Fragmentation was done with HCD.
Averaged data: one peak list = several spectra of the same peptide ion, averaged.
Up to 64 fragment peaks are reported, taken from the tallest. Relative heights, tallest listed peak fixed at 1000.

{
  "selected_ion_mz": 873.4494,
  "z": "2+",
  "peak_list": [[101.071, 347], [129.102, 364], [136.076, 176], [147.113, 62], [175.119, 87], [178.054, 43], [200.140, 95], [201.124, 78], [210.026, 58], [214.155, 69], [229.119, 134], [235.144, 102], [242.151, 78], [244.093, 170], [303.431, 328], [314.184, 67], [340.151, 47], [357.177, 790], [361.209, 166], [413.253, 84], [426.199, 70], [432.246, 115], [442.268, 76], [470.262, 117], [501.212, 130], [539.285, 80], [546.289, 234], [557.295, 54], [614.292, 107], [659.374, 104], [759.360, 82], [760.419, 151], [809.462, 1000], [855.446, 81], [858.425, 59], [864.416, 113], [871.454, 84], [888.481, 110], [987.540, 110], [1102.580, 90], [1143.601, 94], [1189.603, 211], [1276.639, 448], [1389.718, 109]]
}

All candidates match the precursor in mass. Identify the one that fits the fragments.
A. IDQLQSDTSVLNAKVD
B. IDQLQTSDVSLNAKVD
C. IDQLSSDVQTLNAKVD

The answer is C.

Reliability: firm
Assignments: 361.209 -> y3 +KVD, 432.246 -> y4 +A, 546.289 -> y5 +N, 659.374 -> y6 +L, 760.419 -> y7 +T, 888.481 -> y8 +Q, 987.540 -> y9 +V, 1102.580 -> y10 +D, 1189.603 -> y11 +S, 1276.639 -> y12 +S, 1389.718 -> y13 +L, 229.119 -> b2 +ID, 357.177 -> b3 +Q, 470.262 -> b4 +L, 557.295 -> b5 +S, 759.360 -> b7 +SD, 858.425 -> b8 +V, 871.454 -> y8-NH3, 340.151 -> b3-NH3, 539.285 -> b5-H2O, 201.124 -> a2, 442.268 -> a4, 200.140 -> AK internal, 214.155 -> QL-CO internal, 242.151 -> QL internal, 244.093 -> DQ internal, 314.184 -> NAK internal, 413.253 -> NAKV internal, 101.071 -> Q immonium